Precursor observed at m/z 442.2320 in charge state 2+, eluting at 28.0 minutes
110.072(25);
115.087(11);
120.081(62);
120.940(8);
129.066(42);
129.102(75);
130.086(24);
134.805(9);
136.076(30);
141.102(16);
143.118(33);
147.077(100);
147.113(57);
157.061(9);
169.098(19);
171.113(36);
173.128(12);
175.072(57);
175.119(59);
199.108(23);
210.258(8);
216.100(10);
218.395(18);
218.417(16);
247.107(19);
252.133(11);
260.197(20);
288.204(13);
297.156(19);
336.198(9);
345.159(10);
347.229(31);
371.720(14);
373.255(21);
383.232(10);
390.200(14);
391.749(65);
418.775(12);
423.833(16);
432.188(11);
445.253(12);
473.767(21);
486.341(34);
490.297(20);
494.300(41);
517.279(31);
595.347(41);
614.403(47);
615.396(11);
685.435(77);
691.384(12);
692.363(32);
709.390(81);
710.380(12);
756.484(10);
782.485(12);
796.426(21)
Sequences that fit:
#1 SSNTFSIK	99%
Elemental formula: C38H62N10O14 | Mass error: +5.4 ppm | Bonds covered: 7 of 7 | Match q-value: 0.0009 | Measured neutral mass: 882.449 Da
Fragment assignments: y1 (147.113), y2 (260.197), y3 (347.229), y4 (494.300), y5 (595.347), y6 (709.390), y7 (796.426), b2 (175.072), y1-H2O (129.102), y1-NH3 (130.086), y6-H2O (691.384), y6-NH3 (692.363), y7-NH3²⁺ (390.200), b2-H2O (157.061), a2 (147.077), imm(F) (120.081)

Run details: The specimen is from Homo sapiens. The protein sample was treated with trypsin for digestion. Acquisition: HCD on Q Exactive.